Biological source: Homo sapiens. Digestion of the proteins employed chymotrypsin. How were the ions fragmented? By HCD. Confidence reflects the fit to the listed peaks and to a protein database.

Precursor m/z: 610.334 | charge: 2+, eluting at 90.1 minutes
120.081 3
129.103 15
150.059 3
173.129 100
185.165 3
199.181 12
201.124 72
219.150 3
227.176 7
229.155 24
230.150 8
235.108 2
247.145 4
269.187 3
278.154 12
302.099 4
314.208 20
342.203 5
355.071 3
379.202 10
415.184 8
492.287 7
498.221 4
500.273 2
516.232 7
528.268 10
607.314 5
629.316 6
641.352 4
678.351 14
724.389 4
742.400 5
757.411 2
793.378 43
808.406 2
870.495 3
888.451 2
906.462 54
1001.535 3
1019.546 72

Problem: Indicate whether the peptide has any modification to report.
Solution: Modifications to report: none.

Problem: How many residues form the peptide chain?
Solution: 11 residues long.

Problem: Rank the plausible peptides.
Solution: TVILDADLTKM
Estimated confidence: 99%

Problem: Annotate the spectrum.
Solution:
- 150.06: y1
- 173.13: a2
- 199.18: int IL-CO
- 201.12: b2
- 227.18: int IL
- 230.15: int TK
- 278.15: y2
- 302.10: int DAD
- 314.21: b3
- 342.20: int ILD
- 379.20: y3
- 415.18: int LDAD
- 492.29: y4
- 607.31: y5
- 678.35: y6
- 793.38: y7
- 888.45: y8-H2O
- 906.46: y8
- 1001.54: y9-H2O
- 1019.55: y9